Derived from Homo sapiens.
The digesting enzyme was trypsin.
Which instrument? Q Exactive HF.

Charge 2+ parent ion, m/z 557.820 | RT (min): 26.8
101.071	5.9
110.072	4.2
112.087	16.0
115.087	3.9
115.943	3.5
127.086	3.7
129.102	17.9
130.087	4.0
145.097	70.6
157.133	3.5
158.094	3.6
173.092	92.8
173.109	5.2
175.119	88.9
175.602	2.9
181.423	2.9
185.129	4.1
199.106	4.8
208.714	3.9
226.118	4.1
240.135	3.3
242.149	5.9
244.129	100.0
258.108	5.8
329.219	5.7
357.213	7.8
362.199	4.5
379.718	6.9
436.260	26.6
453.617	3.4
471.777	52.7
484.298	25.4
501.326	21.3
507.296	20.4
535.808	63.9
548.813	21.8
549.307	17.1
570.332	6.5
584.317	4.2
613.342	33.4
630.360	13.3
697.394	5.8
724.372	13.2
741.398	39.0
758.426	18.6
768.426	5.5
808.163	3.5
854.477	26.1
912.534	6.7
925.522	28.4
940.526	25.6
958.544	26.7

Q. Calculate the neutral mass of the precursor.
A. Evaluating 2 × (m/z − 1.00728) gives 1113.625 Da.

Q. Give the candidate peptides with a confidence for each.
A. TAALQEGLRR (99%)

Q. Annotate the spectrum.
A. 101.071: imm(Q) | 112.087: imm(R-NH3) | 145.097: a2 | 157.133: int. AL-CO | 158.094: y1-NH3 | 173.092: b2 | 175.119: y1 | 185.129: int. AL | 226.118: b3-H2O | 242.149: int. LQ | 244.129: b3 | 258.108: int. QE | 329.219: a4 | 357.213: b4 | 379.718: y6 2+ | 436.260: y7 2+ | 471.777: y8 2+ | 484.298: y4-NH3 | 501.326: y4 | 507.296: y9 2+ | 548.813: parent-H2O 2+ | 549.307: parent-NH3 2+ | 613.342: y5-NH3 | 741.398: y6-NH3 | 758.426: y6 | 854.477: y7-NH3 | 925.522: y8-NH3 | 940.526: b9

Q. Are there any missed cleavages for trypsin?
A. Missed cleavages: 1; C-terminal to R9.

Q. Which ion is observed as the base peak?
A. The signal at m/z 244.129 is annotated b3: the first 3 residues (TAA), charge 1+.